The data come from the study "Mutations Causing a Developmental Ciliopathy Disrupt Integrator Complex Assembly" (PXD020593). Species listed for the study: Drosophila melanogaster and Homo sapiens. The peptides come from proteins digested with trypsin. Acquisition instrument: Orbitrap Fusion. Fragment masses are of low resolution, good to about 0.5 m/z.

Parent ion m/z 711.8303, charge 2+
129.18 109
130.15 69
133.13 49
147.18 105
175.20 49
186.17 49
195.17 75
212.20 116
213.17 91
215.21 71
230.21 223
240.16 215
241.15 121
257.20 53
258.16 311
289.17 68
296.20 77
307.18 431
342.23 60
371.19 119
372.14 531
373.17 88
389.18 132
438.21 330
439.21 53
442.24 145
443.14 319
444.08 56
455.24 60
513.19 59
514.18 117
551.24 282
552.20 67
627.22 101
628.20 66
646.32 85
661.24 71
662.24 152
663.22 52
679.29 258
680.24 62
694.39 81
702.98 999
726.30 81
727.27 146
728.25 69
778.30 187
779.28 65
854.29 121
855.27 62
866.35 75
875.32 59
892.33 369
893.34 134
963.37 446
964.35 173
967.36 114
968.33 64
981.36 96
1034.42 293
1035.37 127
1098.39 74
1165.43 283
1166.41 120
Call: QEMAANVQLMC(+57.02)K (prob. 0.99)
Error: -0.3 ppm
Share of listed intensity explained: 85%
Bonds covered: 10 of 11
Taxon: Drosophila melanogaster
Explained peaks: 129.18 is y_1-H2O, 147.18 is y_1, 230.21 is a_2, 240.16 is b_2-H2O, 258.16 is b_2, 289.17 is y_2-H2O, 307.18 is y_2, 371.19 is b_3-H2O, 372.14 is b_3-NH3, 373.17 is b_3-NH3 M+1, 389.18 is b_3, 438.21 is y_3, 439.21 is y_3 M+1, 442.24 is b_4-H2O, 443.14 is b_4-NH3, 444.08 is b_4-NH3 M+1, 513.19 is b_5-H2O, 514.18 is b_5-NH3, 551.24 is y_4, 552.20 is y_4 M+1, 627.22 is b_6-H2O, 661.24 is y_5-H2O, 662.24 is y_5-NH3, 663.22 is y_5-NH3 M+1, 679.29 is y_5, 680.24 is y_5 M+1, 702.98 is p-H2O²⁺, 726.30 is b_7-H2O, 727.27 is b_7-NH3, 728.25 is b_7-NH3 M+1, 778.30 is y_6, 779.28 is y_6 M+1, 854.29 is b_8-H2O, 875.32 is y_7-NH3, 892.33 is y_7, 893.34 is y_7 M+1, 963.37 is y_8, 964.35 is y_8 M+1, 967.36 is b_9-H2O, 1034.42 is y_9, 1035.37 is y_9 M+1, 1098.39 is b_10-H2O, 1165.43 is y_10, 1166.41 is y_10 M+1